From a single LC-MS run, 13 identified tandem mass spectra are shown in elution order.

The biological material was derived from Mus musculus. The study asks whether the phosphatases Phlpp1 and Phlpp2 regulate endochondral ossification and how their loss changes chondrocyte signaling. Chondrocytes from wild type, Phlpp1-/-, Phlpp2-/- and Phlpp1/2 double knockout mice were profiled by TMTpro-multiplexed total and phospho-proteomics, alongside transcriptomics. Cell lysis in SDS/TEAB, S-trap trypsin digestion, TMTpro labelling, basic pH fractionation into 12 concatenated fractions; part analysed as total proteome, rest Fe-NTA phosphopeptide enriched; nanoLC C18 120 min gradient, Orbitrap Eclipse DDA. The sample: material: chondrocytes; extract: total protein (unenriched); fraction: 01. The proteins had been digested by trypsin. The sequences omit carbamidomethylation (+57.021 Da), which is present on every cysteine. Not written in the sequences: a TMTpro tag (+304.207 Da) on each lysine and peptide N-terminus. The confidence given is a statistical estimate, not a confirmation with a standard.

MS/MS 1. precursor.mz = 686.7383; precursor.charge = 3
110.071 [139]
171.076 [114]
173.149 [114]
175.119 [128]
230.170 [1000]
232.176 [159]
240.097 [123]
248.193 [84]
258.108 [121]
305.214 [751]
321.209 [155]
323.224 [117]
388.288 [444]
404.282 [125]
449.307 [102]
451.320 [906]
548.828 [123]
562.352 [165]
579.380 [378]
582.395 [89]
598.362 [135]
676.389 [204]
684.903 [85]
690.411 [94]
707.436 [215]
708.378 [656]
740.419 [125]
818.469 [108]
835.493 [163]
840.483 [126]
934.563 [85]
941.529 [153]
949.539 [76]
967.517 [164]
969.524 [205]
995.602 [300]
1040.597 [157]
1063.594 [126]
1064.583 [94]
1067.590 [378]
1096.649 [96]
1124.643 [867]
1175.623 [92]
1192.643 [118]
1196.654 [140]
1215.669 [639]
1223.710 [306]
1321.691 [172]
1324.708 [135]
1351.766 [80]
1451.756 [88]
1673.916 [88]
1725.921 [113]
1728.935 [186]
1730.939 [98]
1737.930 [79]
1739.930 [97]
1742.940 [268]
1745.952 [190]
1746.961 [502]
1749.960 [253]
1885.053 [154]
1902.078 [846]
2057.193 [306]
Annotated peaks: 451.320 [y1], 579.380 [y2], 707.436 [y3], 835.493 [y4], 934.563 [y5], 1192.643 [y7], 1321.691 [y8], 995.602 [b3], 1124.643 [b4], 1223.710 [b5], 1351.766 [b6], 676.389 [b6^2+], 740.419 [b7^2+], 562.352 [y2-NH3], 690.411 [y3-NH3], 818.469 [y4-NH3], 1175.623 [y7-NH3], 1096.649 [a4], 305.214 [cleaved tag]
Suggested sequence: KEEEVQQQK, firm, 99%
Chemical formula: C71[13C]21H155N17[15N]6O28
Calculated mass: 2057.1939 Da
Precursor mass error: -0.4 ppm
Protein match: FAS-associated factor 2 (Faf2, Q3TDN2)
Residues: 321-329
Protein's organism: Mus musculus

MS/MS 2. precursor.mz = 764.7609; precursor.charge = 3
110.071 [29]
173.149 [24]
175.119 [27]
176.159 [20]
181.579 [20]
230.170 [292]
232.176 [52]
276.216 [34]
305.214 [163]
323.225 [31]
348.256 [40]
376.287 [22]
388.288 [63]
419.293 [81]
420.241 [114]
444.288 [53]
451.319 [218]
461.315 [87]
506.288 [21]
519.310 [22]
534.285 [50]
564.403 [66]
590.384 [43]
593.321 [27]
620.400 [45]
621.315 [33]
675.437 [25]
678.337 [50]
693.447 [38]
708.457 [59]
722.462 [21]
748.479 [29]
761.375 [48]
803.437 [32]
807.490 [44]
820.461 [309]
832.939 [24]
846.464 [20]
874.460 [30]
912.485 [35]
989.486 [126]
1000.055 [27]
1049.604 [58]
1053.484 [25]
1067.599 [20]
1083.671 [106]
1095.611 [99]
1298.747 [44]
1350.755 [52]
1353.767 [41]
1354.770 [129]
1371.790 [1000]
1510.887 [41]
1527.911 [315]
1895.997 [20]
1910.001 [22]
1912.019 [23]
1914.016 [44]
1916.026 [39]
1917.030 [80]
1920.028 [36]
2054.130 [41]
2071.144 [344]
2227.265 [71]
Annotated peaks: 451.319 [y1], 564.403 [y2], 693.447 [y3], 807.490 [y4], 620.400 [y5^2+], 420.241 [b1], 534.285 [b2], 621.315 [b3], 678.337 [b4], 1053.484 [b7], 675.437 [y3-H2O], 761.375 [b5-CH4SO], 874.460 [b6-CH4SO], 989.486 [b7-CH4SO], 506.288 [a2], 593.321 [a3], 305.214 [cleaved tag]
Suggested sequence: DNSGM[Oxidation]IDKNELK, firm, 99%
Chemical formula: C79[13C]21H169N19[15N]6O32S
Calculated mass: 2291.2613 Da
Precursor mass error: -0.2 ppm
Protein match: Programmed cell death protein 6 (Pdcd6, P12815)
Residues: 105-116
Protein's organism: Mus musculus

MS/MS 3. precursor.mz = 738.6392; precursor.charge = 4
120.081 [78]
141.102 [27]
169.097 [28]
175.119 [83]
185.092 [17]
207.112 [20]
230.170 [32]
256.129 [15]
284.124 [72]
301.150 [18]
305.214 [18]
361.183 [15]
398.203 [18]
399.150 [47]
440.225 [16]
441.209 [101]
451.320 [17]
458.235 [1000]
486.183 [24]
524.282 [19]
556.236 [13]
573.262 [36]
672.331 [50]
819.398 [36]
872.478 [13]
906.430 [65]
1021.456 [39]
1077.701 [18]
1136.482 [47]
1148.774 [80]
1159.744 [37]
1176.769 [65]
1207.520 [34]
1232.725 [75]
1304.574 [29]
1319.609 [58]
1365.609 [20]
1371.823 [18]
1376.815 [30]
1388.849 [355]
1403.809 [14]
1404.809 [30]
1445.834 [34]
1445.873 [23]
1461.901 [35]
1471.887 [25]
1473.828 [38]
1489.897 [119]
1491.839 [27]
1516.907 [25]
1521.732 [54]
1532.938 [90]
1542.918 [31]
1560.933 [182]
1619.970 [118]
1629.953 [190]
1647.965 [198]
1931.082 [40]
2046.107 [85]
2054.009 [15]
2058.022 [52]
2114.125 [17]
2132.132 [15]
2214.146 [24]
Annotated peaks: 175.119 [y1], 361.183 [y3], 458.235 [y4], 573.262 [y5], 672.331 [y6], 819.398 [y7], 906.430 [y8], 1021.456 [y9], 1136.482 [y10], 1207.520 [y11], 1304.574 [y12], 1077.701 [b4], 1176.769 [b5], 1388.849 [b7], 1489.897 [b8], 1560.933 [b9], 1647.965 [b10], 1931.082 [b13], 2046.107 [b14], 440.225 [y4-H2O], 441.209 [y4-NH3], 556.236 [y5-NH3], 1159.744 [b5-NH3], 1371.823 [b7-NH3], 1471.887 [b8-H2O], 1542.918 [b9-H2O], 1629.953 [b10-H2O], 1148.774 [a5], 1461.901 [a8], 1532.938 [a9], 1619.970 [a10], 141.102 [int PA-CO], 169.097 [int PA], 185.092 [int PS], 256.129 [int ASP], 284.124 [int PAD], 399.150 [int PADD], 486.183 [int PADDS], 120.081 [imm F], 305.214 [cleaved tag]
Suggested sequence: RKPSVPDTASPADDSFVDPGER, firm, 99%
Chemical formula: C115[13C]14H205N31[15N]4O43
Calculated mass: 2950.5282 Da
Precursor mass error: -0.2 ppm
Protein match: SH2/SH3 adapter protein Nck1 (Nck1, Q99M51)
Residues: 82-103
Protein's organism: Mus musculus

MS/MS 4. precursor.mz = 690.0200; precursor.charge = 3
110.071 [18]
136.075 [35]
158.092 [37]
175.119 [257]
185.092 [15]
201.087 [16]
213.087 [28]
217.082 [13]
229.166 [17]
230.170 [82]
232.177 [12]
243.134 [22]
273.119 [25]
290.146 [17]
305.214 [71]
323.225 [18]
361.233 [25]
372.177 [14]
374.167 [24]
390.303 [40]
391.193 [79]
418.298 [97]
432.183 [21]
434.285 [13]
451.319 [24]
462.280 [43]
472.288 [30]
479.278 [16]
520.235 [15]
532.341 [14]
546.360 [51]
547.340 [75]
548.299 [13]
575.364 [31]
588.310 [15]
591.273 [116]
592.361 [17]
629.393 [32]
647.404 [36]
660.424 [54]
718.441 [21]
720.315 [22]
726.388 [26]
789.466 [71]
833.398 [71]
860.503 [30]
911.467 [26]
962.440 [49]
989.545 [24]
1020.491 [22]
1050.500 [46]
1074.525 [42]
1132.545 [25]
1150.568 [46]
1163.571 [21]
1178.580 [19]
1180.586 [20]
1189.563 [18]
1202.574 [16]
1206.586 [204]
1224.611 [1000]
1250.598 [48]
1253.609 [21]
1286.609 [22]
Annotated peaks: 175.119 [y1], 472.288 [y4], 418.298 [b1], 546.360 [b2], 647.404 [b3], 718.441 [b4], 158.092 [y1-NH3], 726.388 [y7-CH4SO], 911.467 [y9-CH4SO], 1074.525 [y10-CH4SO], 1189.563 [y11-CH4SO], 1286.609 [y12-CH4SO], 629.393 [b3-H2O], 390.303 [a1], 136.075 [imm Y], 305.214 [cleaved tag]
Suggested sequence: LQTAPDYGQGM[Oxidation]NPISR, good, 90%
Chemical formula: C82[13C]7H143N23[15N]2O29S
Calculated mass: 2067.0380 Da
Precursor mass error: +0.1 ppm
Protein match: Double-stranded RNA-binding protein Staufen homolog 1 (Stau1, Q3UKX3)
Residues: 290-305
Protein's organism: Mus musculus

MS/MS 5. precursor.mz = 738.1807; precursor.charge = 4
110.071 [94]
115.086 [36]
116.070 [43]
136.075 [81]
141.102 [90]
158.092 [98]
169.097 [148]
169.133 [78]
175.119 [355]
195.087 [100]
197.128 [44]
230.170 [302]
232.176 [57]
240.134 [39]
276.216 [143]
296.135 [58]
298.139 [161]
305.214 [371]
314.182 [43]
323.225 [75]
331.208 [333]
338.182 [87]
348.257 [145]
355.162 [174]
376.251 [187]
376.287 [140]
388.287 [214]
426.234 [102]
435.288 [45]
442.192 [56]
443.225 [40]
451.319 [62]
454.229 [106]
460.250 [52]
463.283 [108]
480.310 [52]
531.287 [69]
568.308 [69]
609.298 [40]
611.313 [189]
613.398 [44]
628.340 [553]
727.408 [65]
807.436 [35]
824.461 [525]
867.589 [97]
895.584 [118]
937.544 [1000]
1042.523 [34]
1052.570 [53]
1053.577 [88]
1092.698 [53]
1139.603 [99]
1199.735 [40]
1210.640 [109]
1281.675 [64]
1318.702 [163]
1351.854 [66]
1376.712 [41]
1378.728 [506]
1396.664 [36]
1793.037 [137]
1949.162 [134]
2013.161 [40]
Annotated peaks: 175.119 [y1], 331.208 [y3], 460.250 [y4], 531.287 [y5], 628.340 [y6], 727.408 [y7], 824.461 [y8], 937.544 [y9], 1052.570 [y10], 1139.603 [y11], 1210.640 [y12], 1281.675 [y13], 1378.728 [y14], 376.251 [b1], 463.283 [b2], 895.584 [b3], 2013.161 [b11], 158.092 [y1-NH3], 314.182 [y3-NH3], 443.225 [y4-NH3], 611.313 [y6-NH3], 807.436 [y8-NH3], 1949.162 [b11-CH4SO], 348.257 [a1], 435.288 [a2], 867.589 [a3], 141.102 [int PA-CO], 169.097 [int PA], 169.133 [int PV-CO], 197.128 [int PV], 240.134 [int PAA], 298.139 [int PAE], 355.162 [int PAEG], 442.192 [int PAASD], 454.229 [int PAEGV], 305.214 [cleaved tag]
Suggested sequence: ASKPM[Oxidation]KPAASDLPVPAEGVR, firm, 99%
Chemical formula: C112[13C]21H224N28[15N]6O37S
Calculated mass: 2948.6939 Da
Precursor mass error: -0.1 ppm
Protein match: Caldesmon 1 (Cald1, E9QA15)
Residues: 666-685
Protein's organism: Mus musculus

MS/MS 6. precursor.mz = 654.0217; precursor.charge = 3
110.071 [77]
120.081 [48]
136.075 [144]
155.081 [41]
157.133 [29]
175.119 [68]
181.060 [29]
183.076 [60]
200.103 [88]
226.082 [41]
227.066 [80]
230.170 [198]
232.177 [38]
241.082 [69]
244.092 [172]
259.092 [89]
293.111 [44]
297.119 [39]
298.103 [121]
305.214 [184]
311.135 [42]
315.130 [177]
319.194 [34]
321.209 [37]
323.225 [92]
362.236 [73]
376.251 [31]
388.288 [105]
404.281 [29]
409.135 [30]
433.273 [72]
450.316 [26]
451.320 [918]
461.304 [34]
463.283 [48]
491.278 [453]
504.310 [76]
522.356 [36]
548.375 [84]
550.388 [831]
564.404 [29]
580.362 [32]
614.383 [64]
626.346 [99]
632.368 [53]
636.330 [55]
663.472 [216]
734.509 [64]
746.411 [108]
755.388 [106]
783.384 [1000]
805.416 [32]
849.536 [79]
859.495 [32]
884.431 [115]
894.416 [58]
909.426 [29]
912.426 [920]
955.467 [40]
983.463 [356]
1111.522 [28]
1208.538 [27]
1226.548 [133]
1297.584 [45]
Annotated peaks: 451.320 [y1], 550.388 [y2], 663.472 [y3], 734.509 [y4], 849.536 [y5], 362.236 [b1], 491.278 [b2], 783.384 [b4], 912.426 [b5], 983.463 [b6], 1111.522 [b7], 1226.548 [b8], 1297.584 [b9], 636.330 [b3-H2O], 894.416 [b5-H2O], 1208.538 [b8-H2O], 463.283 [a2], 626.346 [a3], 755.388 [a4], 884.431 [a5], 955.467 [a6], 200.103 [int AQ], 241.082 [int EE-H2O], 244.092 [int QD], 259.092 [int EE], 293.111 [int EY], 315.130 [int AQD], 136.075 [imm Y], 305.214 [cleaved tag]
Suggested sequence: GEYEEAQDAIVK, firm, 99%
Chemical formula: C74[13C]14H140N16[15N]4O29
Calculated mass: 1959.0446 Da
Precursor mass error: -0.7 ppm
Protein match: DNA mismatch repair protein Msh2 (Msh2, P43247)
Residues: 568-579
Protein's organism: Mus musculus

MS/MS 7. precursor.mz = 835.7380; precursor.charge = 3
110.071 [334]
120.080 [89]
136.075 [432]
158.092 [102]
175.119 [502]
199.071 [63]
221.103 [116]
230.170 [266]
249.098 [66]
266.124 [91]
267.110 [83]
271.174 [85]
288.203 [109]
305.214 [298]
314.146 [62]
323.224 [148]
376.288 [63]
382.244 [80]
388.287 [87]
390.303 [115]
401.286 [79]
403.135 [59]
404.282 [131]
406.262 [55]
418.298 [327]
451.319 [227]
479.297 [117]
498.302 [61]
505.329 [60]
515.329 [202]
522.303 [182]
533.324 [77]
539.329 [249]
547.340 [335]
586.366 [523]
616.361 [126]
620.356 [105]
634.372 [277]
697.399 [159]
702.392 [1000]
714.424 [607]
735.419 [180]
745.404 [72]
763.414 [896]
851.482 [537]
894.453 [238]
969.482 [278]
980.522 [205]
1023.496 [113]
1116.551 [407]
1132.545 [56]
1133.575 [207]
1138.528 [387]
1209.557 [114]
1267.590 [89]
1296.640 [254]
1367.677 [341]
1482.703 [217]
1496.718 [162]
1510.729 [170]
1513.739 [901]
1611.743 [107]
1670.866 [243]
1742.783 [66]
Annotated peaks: 175.119 [y1], 288.203 [y2], 401.286 [y3], 515.329 [y4], 586.366 [y5], 714.424 [y6], 851.482 [y7], 980.522 [y8], 1133.575 [y9], 1296.640 [y10], 1367.677 [y11], 1482.703 [y12], 1611.743 [y13], 1742.783 [y14], 418.298 [b1], 547.340 [b2], 634.372 [b3], 763.414 [b4], 894.453 [b5], 1023.496 [b6], 1138.528 [b7], 1209.557 [b8], 158.092 [y1-NH3], 271.174 [y2-NH3], 498.302 [y4-NH3], 697.399 [y6-NH3], 1116.551 [y9-NH3], 616.361 [b3-H2O], 745.404 [b4-H2O], 390.303 [a1], 735.419 [a4], 249.098 [int EH-H2O], 266.124 [int HQ], 267.110 [int EH], 314.146 [int QAN], 110.071 [imm H], 136.075 [imm Y], 305.214 [cleaved tag]
Suggested sequence: LESEMEDAYH[Oxidation]EHQANLLR, firm, 99%
Chemical formula: C100[13C]7H166N28[15N]2O37S
Calculated mass: 2504.1926 Da
Precursor mass error: -0.2 ppm
Protein match: Splicing factor, proline- and glutamine-rich (Sfpq, Q8VIJ6)
Residues: 511-528
Protein's organism: Mus musculus

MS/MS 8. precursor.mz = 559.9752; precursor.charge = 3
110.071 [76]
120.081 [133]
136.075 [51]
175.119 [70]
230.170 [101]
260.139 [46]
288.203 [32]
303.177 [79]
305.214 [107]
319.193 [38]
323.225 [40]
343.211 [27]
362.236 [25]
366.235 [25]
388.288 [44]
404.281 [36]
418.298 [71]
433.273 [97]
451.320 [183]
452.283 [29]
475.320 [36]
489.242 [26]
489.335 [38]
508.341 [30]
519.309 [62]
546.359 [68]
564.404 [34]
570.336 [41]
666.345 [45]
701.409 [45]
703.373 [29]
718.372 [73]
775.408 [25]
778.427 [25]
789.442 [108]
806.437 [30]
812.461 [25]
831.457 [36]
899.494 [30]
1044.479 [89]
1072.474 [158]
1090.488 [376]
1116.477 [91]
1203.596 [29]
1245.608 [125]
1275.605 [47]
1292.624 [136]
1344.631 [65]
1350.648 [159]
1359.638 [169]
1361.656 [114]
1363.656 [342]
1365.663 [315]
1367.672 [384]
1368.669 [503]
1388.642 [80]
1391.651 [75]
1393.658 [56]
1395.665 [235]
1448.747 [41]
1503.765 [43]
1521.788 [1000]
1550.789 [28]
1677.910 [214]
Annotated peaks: 175.119 [y1], 343.211 [y3], 570.336 [y5], 812.461 [y7], 899.494 [y8], 404.281 [b1], 519.309 [b2], 666.345 [b3], 1677.910 [p], 305.214 [cleaved tag]
Suggested sequence: VDM[Oxidation]LSEINIAPR, good, 90%
Chemical formula: C66[13C]7H125N17[15N]2O23S
Calculated mass: 1676.9092 Da
Precursor mass error: -3.2 ppm
Protein match: CCR4-NOT transcription complex subunit 1 (Cnot1, Q6ZQ08)
Residues: 2151-2162
Protein's organism: Mus musculus

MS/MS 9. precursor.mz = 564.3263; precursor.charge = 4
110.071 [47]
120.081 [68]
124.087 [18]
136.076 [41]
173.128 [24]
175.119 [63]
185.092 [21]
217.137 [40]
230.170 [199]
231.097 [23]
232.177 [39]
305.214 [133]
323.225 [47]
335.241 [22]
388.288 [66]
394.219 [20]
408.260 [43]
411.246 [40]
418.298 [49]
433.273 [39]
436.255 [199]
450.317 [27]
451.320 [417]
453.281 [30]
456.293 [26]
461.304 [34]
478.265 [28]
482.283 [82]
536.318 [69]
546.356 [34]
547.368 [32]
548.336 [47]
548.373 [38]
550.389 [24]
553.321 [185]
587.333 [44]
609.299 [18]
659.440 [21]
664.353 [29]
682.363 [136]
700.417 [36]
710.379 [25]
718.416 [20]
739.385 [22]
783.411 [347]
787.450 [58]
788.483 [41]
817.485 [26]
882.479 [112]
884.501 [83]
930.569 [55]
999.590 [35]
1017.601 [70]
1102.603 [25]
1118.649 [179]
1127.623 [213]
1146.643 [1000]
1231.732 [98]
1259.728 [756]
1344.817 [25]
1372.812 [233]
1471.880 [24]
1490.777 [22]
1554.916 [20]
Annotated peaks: 175.119 [y1], 411.246 [y3], 482.283 [y4], 553.321 [y5], 682.363 [y6], 783.411 [y7], 882.479 [y8], 718.416 [b3], 817.485 [b4], 930.569 [b5], 1017.601 [b6], 1146.643 [b7], 1259.728 [b8], 1372.812 [b9], 1471.880 [b10], 394.219 [y3-NH3], 664.353 [y6-H2O], 999.590 [b6-H2O], 1554.916 [b11-H2O], 1118.649 [a7], 1231.732 [a8], 1344.817 [a9], 231.097 [int TE], 110.071 [imm H], 305.214 [cleaved tag]
Suggested sequence: RQEVISELLVTEAAHVR, firm, 99%
Chemical formula: C92[13C]7H169N27[15N]2O30
Calculated mass: 2253.2766 Da
Precursor mass error: -0.2 ppm
Protein match: Rho guanine nucleotide exchange factor 1 (Arhgef1, Q61210)
Residues: 416-432
Protein's organism: Mus musculus

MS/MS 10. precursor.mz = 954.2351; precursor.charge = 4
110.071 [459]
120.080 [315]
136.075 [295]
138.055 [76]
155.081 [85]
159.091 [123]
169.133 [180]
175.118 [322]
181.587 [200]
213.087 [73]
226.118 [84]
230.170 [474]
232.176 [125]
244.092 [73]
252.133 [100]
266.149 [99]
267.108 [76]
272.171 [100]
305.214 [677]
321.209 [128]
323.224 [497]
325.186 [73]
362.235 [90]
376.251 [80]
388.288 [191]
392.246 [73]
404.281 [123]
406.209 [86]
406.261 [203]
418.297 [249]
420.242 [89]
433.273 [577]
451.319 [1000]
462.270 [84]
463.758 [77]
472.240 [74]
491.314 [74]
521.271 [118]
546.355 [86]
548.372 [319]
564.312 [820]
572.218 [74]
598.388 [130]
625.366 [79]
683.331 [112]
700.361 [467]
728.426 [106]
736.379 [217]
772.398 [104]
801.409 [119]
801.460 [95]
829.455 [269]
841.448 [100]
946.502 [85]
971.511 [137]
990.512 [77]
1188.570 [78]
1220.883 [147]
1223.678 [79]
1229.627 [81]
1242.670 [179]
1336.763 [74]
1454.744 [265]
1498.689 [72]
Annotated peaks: 175.118 [y1], 700.361 [y6], 801.409 [y7], 971.511 [y9], 1242.670 [y12], 1454.744 [y14], 362.235 [b1], 433.273 [b2], 564.312 [b3], 829.455 [b6], 683.331 [y6-NH3], 801.460 [a6], 226.118 [int GPA], 252.133 [int PPG], 266.149 [int PPA], 462.270 [int PPAPV], 521.271 [int PPGTPA], 305.214 [cleaved tag]
Suggested sequence: GAMPPAPVPPGTPAPPGPATM[Oxidation]M[Oxidation]PDGTLGLTPPTTER, good, 85%
Chemical formula: C161[13C]7H270N40[15N]2O52S3
Calculated mass: 3812.9112 Da
Precursor mass error: +0.0 ppm
Protein match: Non-POU domain-containing octamer-binding protein (Nono, Q99K48)
Residues: 401-436
Protein's organism: Mus musculus

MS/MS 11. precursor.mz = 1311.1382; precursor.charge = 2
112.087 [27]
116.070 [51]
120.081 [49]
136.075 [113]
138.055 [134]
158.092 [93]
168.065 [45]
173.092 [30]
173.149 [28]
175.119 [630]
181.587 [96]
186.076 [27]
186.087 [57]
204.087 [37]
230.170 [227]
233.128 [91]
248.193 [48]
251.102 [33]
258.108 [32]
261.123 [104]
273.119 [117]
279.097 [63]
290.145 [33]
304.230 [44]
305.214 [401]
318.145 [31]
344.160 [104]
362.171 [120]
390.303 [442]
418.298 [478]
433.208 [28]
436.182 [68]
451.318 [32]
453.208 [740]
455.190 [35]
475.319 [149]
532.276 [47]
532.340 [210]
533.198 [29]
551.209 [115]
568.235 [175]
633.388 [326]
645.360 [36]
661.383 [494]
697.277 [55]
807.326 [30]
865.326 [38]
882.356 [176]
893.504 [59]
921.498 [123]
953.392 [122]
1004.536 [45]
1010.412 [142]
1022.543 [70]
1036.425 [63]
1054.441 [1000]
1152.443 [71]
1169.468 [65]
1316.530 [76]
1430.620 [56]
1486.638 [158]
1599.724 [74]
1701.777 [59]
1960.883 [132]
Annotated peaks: 175.119 [y1], 290.145 [y2], 453.208 [y3], 568.235 [y4], 697.277 [y5], 882.356 [y7], 953.392 [y8], 1054.441 [y9], 1169.468 [y10], 1316.530 [y11], 1486.638 [y13], 1599.724 [y14], 1960.883 [y17], 418.298 [b1], 475.319 [b2], 532.340 [b3], 661.383 [b4], 921.498 [b6], 1022.543 [b7], 158.092 [y1-NH3], 273.119 [y2-NH3], 436.182 [y3-NH3], 551.209 [y4-NH3], 807.326 [y6-H2O], 865.326 [y7-NH3], 1036.425 [y9-H2O], 1152.443 [y10-NH3], 1004.536 [b7-H2O], 390.303 [a1], 633.388 [a4], 893.504 [a6], 173.092 [int TA], 186.087 [int GQ], 233.128 [int PY-CO], 251.102 [int DY-CO], 258.108 [int QE], 261.123 [int PY], 279.097 [int DY], 344.160 [int PYT-H2O], 362.171 [int PYT], 433.208 [int GLFD], 532.276 [int PYTLG], 645.360 [int PYTLGL], 112.087 [imm R-NH3], 120.081 [imm F], 136.075 [imm Y], 305.214 [cleaved tag]
Suggested sequence: IGGEPYTLGLFDTAGQEDYDR, firm, 99%
Chemical formula: C110[13C]7H174N26[15N]2O40
Calculated mass: 2620.2618 Da
Precursor mass error: +0.0 ppm
Protein match: Cell division control protein 42 homolog (Cdc42, P60766)
Residues: 46-66
Protein's organism: Mus musculus

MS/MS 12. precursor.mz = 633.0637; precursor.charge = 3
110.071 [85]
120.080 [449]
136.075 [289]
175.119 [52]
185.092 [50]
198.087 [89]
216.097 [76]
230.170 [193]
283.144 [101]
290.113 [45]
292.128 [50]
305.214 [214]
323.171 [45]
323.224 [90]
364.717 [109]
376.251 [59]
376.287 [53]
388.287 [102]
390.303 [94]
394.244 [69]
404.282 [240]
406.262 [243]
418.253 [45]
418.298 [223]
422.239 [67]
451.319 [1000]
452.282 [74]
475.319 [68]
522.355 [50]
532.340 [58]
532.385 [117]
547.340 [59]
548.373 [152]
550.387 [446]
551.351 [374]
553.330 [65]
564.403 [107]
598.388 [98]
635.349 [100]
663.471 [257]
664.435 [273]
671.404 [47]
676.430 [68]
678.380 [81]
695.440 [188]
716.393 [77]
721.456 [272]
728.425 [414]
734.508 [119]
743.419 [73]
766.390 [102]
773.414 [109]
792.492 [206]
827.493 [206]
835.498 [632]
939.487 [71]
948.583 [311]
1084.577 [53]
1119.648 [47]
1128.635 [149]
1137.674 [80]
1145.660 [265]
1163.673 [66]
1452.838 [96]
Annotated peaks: 451.319 [y1], 550.387 [y2], 663.471 [y3], 734.508 [y4], 404.282 [b1], 551.351 [b2], 664.435 [b3], 721.456 [b4], 835.498 [b5], 948.583 [b6], 1163.673 [b8], 1145.660 [b8-H2O], 376.287 [a1], 198.087 [int NT-H2O], 216.097 [int NT], 120.080 [imm F], 305.214 [cleaved tag]
Suggested sequence: VFIGNLNTAIVK, firm, 99%
Chemical formula: C76[13C]14H151N17[15N]4O22
Calculated mass: 1896.1694 Da
Precursor mass error: -0.0 ppm
Protein match: RNA-binding Raly-like protein (Ralyl, Q8BTF8)
Residues: 23-34
Protein's organism: Mus musculus

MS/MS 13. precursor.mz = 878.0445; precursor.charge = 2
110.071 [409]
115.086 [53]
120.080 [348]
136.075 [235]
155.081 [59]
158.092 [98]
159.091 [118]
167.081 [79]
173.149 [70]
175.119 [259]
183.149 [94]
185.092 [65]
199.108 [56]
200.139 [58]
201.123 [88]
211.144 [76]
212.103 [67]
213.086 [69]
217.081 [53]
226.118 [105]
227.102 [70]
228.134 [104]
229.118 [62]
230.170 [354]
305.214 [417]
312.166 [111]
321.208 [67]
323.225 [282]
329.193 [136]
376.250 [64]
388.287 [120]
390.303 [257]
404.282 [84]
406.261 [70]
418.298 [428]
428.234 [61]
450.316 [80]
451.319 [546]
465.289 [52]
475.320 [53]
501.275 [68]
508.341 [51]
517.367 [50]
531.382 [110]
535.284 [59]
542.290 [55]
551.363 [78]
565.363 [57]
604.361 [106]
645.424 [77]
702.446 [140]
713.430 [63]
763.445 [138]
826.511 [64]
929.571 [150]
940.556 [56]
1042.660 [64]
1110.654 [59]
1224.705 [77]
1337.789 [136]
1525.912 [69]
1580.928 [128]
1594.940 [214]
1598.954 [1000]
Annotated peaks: 175.119 [y1], 329.193 [y3], 501.275 [y5], 713.430 [y7], 826.511 [y8], 940.556 [y9], 1110.654 [y11], 1224.705 [y12], 1337.789 [y13], 418.298 [b1], 531.382 [b2], 645.424 [b3], 702.446 [b4], 929.571 [b6], 1042.660 [b7], 158.092 [y1-NH3], 312.166 [y3-NH3], 390.303 [a1], 305.214 [cleaved tag]
Suggested sequence: LLNGINIIVATPGR, firm, 99%
Chemical formula: C73[13C]7H140N20[15N]2O21
Calculated mass: 1754.0739 Da
Precursor mass error: +0.3 ppm
Protein match: ATP-dependent RNA helicase DDX18 (Ddx18, Q8K363)
Residues: 288-301
Protein's organism: Mus musculus